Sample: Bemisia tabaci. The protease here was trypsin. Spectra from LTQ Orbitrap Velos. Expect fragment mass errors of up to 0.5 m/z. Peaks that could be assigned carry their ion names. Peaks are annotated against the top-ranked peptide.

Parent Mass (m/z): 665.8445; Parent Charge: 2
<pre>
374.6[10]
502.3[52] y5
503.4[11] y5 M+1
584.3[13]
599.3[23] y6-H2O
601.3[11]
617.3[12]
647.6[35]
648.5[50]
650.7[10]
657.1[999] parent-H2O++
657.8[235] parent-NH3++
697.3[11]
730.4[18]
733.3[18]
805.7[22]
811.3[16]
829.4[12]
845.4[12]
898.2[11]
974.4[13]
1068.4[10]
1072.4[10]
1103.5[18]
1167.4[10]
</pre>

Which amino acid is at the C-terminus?
That is lysine (K).

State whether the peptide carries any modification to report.
No, none.

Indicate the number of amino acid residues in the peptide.
12 residues in total.

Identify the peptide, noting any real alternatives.
QVEEDIDKGAVK (prob. 99%)